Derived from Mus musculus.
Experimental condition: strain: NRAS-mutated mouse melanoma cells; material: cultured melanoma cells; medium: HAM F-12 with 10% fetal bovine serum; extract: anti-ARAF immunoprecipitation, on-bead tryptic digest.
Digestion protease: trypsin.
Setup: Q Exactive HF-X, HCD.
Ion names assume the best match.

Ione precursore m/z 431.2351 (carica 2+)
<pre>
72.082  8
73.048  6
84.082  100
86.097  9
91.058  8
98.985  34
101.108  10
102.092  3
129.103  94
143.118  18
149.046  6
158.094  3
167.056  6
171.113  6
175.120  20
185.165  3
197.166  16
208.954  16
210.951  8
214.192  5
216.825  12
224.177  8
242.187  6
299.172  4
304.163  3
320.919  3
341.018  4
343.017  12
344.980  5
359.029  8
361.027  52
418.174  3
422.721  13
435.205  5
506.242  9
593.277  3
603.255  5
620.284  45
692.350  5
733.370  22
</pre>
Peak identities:
  84.082 Imm-K-NH3
  86.097 Imm-L/I
  101.108 a1
  158.094 y1-NH3
  175.120 y1
  214.192 a2
  224.177 b2-H2O
  242.187 b2
  299.172 int. LNA
  304.163 y2
  418.174 y3-NH3
  422.721 p-NH3^2+
  435.205 y3
  506.242 y4
  603.255 y5-NH3
  620.284 y5
  733.370 y6
Candidate: KLNAMER
Confidence in the match: secure
Chemical formula: C35H64N12O11S
Monoisotopic mass: 860.4538 Da
Intensity explained: 44%
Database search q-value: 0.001
Protein: HECT domain E3 ubiquitin protein ligase 4 (Hectd4, E9Q2E4)
Location: 1373-1379
Neutral mass: 860.456 Da
Residues the ladder does not order: none